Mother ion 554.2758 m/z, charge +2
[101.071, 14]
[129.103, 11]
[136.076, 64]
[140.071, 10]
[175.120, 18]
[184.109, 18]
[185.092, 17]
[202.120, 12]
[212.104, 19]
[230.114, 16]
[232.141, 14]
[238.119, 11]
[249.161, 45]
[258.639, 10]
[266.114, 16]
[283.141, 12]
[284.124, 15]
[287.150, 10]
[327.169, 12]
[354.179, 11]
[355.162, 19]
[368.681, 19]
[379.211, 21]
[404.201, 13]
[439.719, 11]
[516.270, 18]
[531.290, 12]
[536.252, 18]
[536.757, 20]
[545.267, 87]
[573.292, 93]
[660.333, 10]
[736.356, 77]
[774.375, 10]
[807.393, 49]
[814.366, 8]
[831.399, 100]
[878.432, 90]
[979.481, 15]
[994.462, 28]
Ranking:
1. QTAAYGHFGR (0.99)
Mods: none
Chemical formula: C49H70N16O14
Monoisotopic mass: 1106.5257 Da
Explained intensity: 67%
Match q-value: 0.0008
From protein: S-adenosylmethionine synthase (metK, A0A8S0X6W3)
Peak assignments: 573.292 (y5) | 878.432 (y8) | 545.267 (prec-H2O(2+)) | 736.356 (y6) | 136.076 (imm Y) | 807.393 (y7) | 379.211 (y3) | 355.162 (b4-NH3) | 212.104 (b2-H2O) | 368.681 (y6(2+)) | 516.270 (y4) | 175.120 (y1) | 230.114 (b2) | 979.481 (y9) | 284.124 (b3-NH3) | 232.141 (y2) | 101.071 (a1) | 404.201 (y7(2+)) | 283.141 (b3-H2O) | 202.120 (a2) | 354.179 (b4-H2O) | 439.719 (y8(2+)) | 287.150 (y5(2+))

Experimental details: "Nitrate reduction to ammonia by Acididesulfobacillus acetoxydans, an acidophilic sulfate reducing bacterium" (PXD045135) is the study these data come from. Origin (species): Acididesulfobacillus acetoxydans. Sample details: strain: DSM 29876; material: cells; medium: anoxic basal medium with glycerol and yeast extract; time: mid-exponential phase; treatment: sulfate as electron acceptor (20 mM sulfate). Proteins were proteolysed with trypsin. Acquisition: HCD on Orbitrap Exploris 480.